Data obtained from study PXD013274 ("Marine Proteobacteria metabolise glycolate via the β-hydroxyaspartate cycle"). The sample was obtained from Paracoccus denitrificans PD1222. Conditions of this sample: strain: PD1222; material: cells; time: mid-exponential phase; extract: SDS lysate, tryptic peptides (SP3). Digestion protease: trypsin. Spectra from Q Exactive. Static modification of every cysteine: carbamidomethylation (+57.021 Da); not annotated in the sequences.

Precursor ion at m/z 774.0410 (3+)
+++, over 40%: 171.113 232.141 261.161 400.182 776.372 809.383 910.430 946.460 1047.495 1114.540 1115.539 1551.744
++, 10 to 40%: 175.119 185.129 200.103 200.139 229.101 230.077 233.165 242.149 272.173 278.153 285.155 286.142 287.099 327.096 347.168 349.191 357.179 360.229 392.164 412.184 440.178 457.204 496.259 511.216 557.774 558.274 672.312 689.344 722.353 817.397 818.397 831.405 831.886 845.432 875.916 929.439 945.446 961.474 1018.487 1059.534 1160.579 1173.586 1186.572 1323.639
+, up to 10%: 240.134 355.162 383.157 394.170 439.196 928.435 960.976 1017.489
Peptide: IGNDGLAQPMYLHTSPEFAMK
Estimated confidence: very strong
PTMs: none
Molecular formula: C103H158N26O31S2
Theoretical neutral mass: 2319.1028 Da
Taxon: Paracoccus denitrificans
Assigned peaks: y13++ 776.372; y13 1551.744; y9 1047.495; y8 910.430; b2 171.113; b4 400.182; y7 809.383; y14-NH3++ 831.886; b5-NH3 440.178; int(GND) 287.099; y10 1160.579; int(GLA) 242.149; y2 278.153; int(ND) 230.077; y14-H2O++ 831.405; int(AQ) 200.103; y6 722.353; y15++ 875.916; int(PMY) 392.164; b3 285.155; y3 349.191; y11 1323.639; y18++ 1018.487; int(LA) 185.129; b5 457.204; int(PM) 229.101; y4 496.259; int(DGL) 286.142; int(DGLA) 357.179; b4-NH3 383.157; y17++ 960.976; b5-H2O 439.196